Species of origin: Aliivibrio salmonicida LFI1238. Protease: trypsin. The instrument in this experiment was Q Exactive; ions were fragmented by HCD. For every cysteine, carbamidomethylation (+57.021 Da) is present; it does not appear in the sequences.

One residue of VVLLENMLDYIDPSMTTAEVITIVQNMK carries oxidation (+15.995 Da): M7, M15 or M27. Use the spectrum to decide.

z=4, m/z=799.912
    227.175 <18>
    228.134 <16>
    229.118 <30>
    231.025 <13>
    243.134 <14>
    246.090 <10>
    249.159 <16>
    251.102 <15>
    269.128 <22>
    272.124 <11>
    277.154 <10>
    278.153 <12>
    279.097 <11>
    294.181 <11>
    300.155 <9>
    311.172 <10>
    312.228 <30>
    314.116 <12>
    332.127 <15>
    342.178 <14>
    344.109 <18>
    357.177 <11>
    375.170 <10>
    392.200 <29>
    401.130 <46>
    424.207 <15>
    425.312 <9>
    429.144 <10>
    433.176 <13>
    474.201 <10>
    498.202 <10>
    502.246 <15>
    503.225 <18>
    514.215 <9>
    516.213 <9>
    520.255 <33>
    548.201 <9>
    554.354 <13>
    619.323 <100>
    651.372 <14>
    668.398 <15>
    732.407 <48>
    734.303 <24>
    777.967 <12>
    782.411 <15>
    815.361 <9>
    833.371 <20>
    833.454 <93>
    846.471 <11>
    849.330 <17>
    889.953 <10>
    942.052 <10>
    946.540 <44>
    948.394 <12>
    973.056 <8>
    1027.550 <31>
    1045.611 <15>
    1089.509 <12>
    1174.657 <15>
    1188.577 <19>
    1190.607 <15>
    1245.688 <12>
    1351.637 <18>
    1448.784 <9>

VVLLENMLDYIDPSM(ox)TTAEVITIVQNMK, modified at M15. Ion(s) y16++ at 889.953, b9+ at 1027.550 and b10+ at 1190.607: match for M15, no match for M7. y5+ at 619.323, y6+ at 732.407 and y7+ at 833.454 can be matched with the modification on M15, but not with it on M27.

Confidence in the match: firm, 99%
Matched peaks: y2+ +MK at 278.153; y3+ +N at 392.200; y4+ +Q at 520.255; y5+ +V at 619.323; y6+ +I at 732.407; y7+ +T at 833.454; y8+ +I at 946.540; y9+ +V at 1045.611; y10+ +E at 1174.657; y11+ +A at 1245.688; y16++ at 889.953; b3+ +VVL at 312.228; b4+ +L at 425.312; b5+ +E at 554.354; b6+ +N at 668.398; b9+ +MLD at 1027.550; b10+ +Y at 1190.607; y3-NH3+ at 375.170; y4-H2O+ at 502.246; y4-NH3+ at 503.225; b6-NH3+ at 651.372; b7-NH3+ at 782.411; internal LL at 227.175; internal VQ at 228.134; internal LD at 229.118; internal LE at 243.134; internal NM at 246.090; internal YI-CO at 249.159; internal DY-CO at 251.102; internal YI at 277.154; internal DY at 279.097; internal AEV at 300.155; internal PSM(ox)-H2O at 314.116; internal PSM(ox) at 332.127; internal VQN at 342.178; internal LEN at 357.177; internal PSM(ox)T at 433.176; internal NMLD at 474.201